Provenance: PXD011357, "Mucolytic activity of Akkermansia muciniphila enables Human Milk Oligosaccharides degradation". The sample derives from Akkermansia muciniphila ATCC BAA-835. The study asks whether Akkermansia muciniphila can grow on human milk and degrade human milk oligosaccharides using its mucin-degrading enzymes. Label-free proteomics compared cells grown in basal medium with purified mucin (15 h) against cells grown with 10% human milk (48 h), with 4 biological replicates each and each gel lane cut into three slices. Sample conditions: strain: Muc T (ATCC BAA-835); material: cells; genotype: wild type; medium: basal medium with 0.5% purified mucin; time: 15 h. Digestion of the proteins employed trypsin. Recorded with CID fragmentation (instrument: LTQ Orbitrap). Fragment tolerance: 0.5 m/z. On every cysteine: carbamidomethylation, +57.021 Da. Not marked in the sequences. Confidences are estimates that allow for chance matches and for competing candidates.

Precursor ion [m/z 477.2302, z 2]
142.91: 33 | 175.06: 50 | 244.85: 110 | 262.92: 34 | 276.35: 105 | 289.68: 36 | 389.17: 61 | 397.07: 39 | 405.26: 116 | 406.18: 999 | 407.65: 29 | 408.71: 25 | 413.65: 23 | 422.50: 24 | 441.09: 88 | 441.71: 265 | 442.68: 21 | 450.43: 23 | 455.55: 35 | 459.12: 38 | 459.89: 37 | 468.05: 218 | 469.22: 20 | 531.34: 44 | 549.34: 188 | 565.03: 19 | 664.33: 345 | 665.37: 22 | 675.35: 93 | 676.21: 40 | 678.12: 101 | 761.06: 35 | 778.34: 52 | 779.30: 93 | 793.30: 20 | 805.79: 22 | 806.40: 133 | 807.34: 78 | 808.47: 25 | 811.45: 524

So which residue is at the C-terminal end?
R = arginine.

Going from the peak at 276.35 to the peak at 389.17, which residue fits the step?
They sit 112.82 apart, and that matches leucine or isoleucine (L/I) (residue mass 113.08).

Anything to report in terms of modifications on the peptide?
Negative.

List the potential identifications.
AAFDCLTR [near certain]

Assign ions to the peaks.
142.91 b2; 175.06 y1; 276.35 y2; 389.17 y3; 405.26 b4; 406.18 y6 2+; 441.71 y7 2+; 468.05 parent-H2O 2+; 531.34 y4-H2O; 549.34 y4; 565.03 b5; 664.33 y5; 665.37 y5 isotope; 678.12 b6; 779.30 b7; 793.30 y6-H2O; 811.45 y6

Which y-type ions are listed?
y1, y2, y3, y4, y5, y6 and y7.

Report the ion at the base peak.
The ion at m/z 406.18 is y6 2+, corresponding to the last 6 residues (FDCLTR), charge 2+.

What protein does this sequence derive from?
Peptidase M16 domain protein (Amuc_1312, B2URQ1), residues 167 to 174.

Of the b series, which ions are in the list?
b2, b4, b5, b6 and b7.